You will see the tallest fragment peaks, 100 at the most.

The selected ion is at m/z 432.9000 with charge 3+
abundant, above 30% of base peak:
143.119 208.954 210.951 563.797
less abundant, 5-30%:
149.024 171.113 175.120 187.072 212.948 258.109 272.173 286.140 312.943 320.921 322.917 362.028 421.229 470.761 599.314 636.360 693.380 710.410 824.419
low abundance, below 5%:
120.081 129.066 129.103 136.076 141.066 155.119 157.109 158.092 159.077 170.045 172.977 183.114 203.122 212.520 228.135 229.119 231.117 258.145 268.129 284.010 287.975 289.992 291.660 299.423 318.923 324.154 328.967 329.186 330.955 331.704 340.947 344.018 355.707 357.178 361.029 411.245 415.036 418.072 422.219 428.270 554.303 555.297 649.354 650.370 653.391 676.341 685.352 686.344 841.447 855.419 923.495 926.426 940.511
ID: VAGEVMGPQRPR
Estimated confidence: 0.99
Also possible: none
Mods: none; Chemical formula: C54H93N19O16S; Theoretical neutral mass: 1295.6768 Da; Intensity explained: 43%; Bond coverage: 10 of 11; From protein: WD repeat-containing protein 44 (WDR44, Q5JSH3)
Ion assignments:
  143.119 a(2)
  157.109 y(1)-H2O
  158.092 y(1)-NH3
  171.113 b(2)
  175.120 y(1)
  228.135 b(3)
  258.109 AGE internal
  268.129 GEV-H2O internal
  272.173 y(2)
  286.140 GEV internal
  329.186 a(4)
  355.707 y(6)²⁺
  357.178 b(4)
  411.245 y(3)-NH3
  421.229 y(7)²⁺
  428.270 y(3)
  470.761 y(8)²⁺
  563.797 y(10)²⁺
  599.314 y(11)²⁺
  636.360 y(5)-NH3
  653.391 y(5)
  693.380 y(6)-NH3
  710.410 y(6)
  824.419 y(7)-NH3
  841.447 y(7)
  923.495 y(8)-NH3
  940.511 y(8)

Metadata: Species of origin: Homo sapiens. Which fragmentation method? HCD.